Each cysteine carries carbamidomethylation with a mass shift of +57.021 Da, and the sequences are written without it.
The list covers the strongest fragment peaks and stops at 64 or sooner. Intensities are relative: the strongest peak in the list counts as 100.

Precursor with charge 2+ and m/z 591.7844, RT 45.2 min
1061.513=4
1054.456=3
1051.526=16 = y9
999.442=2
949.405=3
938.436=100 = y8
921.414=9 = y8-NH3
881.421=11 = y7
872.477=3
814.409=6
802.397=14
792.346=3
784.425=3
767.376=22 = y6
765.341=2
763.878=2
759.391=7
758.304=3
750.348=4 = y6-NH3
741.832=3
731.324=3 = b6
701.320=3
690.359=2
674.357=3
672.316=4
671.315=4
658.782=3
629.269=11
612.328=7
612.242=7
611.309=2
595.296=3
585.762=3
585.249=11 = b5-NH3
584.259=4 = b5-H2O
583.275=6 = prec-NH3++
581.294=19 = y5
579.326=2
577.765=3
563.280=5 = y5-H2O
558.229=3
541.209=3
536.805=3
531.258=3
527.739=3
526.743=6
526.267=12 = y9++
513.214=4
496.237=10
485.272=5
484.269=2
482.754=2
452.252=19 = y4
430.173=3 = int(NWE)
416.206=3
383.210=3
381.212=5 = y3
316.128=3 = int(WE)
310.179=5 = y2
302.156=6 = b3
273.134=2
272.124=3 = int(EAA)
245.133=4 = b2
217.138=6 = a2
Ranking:
  MLGNWEAAYK [99%]
Modified residues: none
Formula: C54H79N13O15S
Monoisotopic mass: 1181.5539 Da
Error: +0.3 ppm
Explained intensity: 62%
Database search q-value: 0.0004
Neutral mass: 1181.554 Da

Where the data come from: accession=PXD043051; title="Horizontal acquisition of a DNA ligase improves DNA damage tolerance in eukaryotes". Sample: Adineta vaga. The digestion used trypsin. Analysis was carried out on timsTOF Pro.